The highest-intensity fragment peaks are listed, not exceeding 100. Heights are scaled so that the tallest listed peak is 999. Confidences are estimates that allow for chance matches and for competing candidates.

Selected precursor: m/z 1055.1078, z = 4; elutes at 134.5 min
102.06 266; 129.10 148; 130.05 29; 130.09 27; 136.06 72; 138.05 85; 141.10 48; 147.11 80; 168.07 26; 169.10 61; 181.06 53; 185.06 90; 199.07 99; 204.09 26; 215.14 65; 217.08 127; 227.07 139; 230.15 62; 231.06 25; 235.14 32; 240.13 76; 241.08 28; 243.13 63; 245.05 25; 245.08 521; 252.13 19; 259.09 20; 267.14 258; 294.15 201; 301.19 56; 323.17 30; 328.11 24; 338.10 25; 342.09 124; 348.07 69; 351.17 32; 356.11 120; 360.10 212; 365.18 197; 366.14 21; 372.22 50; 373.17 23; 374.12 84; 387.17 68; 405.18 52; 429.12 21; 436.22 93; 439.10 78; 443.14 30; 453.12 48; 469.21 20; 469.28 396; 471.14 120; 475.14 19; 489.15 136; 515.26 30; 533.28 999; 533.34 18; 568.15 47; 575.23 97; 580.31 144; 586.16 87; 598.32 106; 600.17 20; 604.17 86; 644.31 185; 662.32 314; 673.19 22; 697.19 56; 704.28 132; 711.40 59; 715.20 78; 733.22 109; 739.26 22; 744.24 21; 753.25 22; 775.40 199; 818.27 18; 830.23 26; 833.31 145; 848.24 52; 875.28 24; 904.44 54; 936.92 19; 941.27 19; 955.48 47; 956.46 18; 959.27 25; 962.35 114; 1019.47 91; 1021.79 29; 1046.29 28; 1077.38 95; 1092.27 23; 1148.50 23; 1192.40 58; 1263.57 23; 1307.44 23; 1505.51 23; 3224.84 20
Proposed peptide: KEDSDEEEDDDS[Phospho]EEDEEDDEDEDEDEDEIEPAAM[Oxidation]K as its M+2 isotope
Conf.: firm
Next best: -
Formula: C158H232N37O94PS
Explained intensity: 75%
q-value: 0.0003
From protein: Nucleolin (NCL, P19338)
Neutral mass: 4216.402 Da (M+2 peak)
Stretches of unproven order: K1-D3, S4-D5, S12-D25
Matched peaks: 102.06 immonium E | 129.10 y1-H2O | 130.09 y1-NH3 | 141.10 internal PA-CO | 147.11 y1 | 169.10 internal PA | 215.14 internal EI-CO | 217.08 internal ED-CO | 227.07 internal ED-H2O | 230.15 a2 | 231.06 internal DD | 235.14 y5-CH4SO^2 | 240.13 b2-H2O | 241.08 internal EE-H2O | 243.13 internal EI | 245.08 internal ED | 259.09 internal EE | 267.14 y5^2 | 294.15 y2 | 301.19 y3-CH4SO | 342.09 internal EDD-H2O | 356.11 internal DEE-H2O | 360.10 internal EDD | 365.18 y3 | 372.22 y4-CH4SO | 373.17 b3 | 374.12 internal DEE | 387.17 internal PAAM[Oxidation] | 436.22 y4 | 469.28 y5-CH4SO | 489.15 internal EEDD | 533.28 y5 | 575.23 b5 | 598.32 y6-CH4SO | 644.31 y6-H2O | 662.32 y6 | 704.28 b6 | 711.40 y7-CH4SO | 753.25 b13-H3PO4^2 | 775.40 y7 | 833.31 b7 | 875.28 b15-H3PO4^2 | 904.44 y8 | 955.48 y9-CH4SO | 962.35 b8 | 1019.47 y9 | 1077.38 b9 | 1148.50 y10 | 1192.40 b10 | 1307.44 b11 | 1505.51 b13-H3PO4

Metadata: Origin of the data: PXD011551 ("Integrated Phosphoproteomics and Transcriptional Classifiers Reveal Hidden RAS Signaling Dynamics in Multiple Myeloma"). Taxon: Homo sapiens. Phosphoproteomics of human multiple myeloma cell lines to study RAS-related signaling. Here two lines, MM.1S and AMO-1, are profiled in three biological replicates each, label-free. Conditions of this sample: health: multiple myeloma; strain: AMO-1; extract: phosphopeptide enrichment (Fe3+-IMAC). Protease used: trypsin. Instrument: Q Exactive Plus; fragmentation: HCD.